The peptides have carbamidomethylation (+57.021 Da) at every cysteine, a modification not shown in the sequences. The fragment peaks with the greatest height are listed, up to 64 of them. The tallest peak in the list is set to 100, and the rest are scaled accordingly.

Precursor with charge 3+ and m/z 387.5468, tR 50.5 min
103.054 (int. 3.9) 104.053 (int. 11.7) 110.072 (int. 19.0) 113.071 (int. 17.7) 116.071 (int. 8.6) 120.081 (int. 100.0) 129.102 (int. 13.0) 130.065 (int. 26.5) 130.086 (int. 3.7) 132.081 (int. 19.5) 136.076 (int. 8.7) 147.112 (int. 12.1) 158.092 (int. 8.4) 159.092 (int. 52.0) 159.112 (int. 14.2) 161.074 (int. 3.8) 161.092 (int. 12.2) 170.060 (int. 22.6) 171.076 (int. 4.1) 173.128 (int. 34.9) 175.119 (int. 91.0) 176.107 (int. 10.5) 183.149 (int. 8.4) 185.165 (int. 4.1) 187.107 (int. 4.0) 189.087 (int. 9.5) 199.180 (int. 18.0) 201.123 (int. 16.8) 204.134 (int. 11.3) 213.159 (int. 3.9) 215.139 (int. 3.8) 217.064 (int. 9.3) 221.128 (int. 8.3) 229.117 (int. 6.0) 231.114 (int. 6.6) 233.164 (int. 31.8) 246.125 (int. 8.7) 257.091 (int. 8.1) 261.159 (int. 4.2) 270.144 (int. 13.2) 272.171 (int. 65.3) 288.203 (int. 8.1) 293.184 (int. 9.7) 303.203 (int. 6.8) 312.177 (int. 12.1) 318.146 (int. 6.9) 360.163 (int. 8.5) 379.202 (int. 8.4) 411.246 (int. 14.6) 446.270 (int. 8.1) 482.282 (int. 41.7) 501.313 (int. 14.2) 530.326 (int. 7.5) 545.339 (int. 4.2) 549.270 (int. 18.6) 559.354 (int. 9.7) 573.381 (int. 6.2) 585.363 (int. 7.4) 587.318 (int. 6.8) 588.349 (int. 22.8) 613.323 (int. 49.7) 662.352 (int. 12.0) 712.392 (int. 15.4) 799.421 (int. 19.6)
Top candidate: LFTSVMAVHR
Certainty: near certain
Modifications: none
Calculated mass: 1159.6172 Da
Cleavages seen: 8 of 9
Taxon: Homo sapiens
Fragment ions: Imm-M 104.053, Imm-H 110.072, Imm-F 120.081, y_1-NH3 158.092, y_1 175.119, a_2 233.164, b_2 261.159, y_2 312.177, int. SVM 318.146, y_3 411.246, y_4 482.282, y_5 613.323, y_6 712.392, y_7 799.421

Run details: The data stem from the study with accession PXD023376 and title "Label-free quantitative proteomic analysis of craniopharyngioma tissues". organism=Homo sapiens. Experimental condition: material: tumor tissue; clinical group: adamantinomatous craniopharyngioma. The sample was digested using trypsin. Spectra were recorded on Q Exactive Plus using HCD fragmentation.